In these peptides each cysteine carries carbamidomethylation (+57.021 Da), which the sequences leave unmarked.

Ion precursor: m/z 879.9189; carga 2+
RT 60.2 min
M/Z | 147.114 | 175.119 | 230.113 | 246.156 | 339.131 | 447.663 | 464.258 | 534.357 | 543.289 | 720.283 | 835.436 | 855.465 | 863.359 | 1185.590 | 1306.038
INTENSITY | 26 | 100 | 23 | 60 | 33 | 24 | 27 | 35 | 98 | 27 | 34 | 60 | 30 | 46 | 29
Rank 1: QESSAAGASDAAAVPAEAR
Assignment confidence: highly likely, 90%
Could also be: none close
Modifications: none; Chemical formula: C70H115N23O30; Mass error: +3.0 ppm; Intensity explained: 59%; Backbone bonds with an ion: 5 of 18; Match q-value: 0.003; Source protein: Uncharacterized protein (CHLRE_16g682850v5, A0A2K3CUY1); Organism: Chlamydomonas reinhardtii; Neutral mass: 1757.823 Da; Stretches of unproven order: Q1-A6, G7-D10, A11-V14, P15-E17
Fragment annotation: y1 (175.119) | a2 (230.113) | y2 (246.156) | y5 (543.289) | y9 (855.465) | y13 (1185.590)

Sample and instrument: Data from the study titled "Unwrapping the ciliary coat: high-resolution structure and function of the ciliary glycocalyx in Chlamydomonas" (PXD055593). Origin (species): Chlamydomonas reinhardtii. Sample conditions: strain: M32; genotype: wild type; material: isolated cilia. Digestion was done with trypsin. MS instrument: Q Exactive HF | fragmentation: HCD.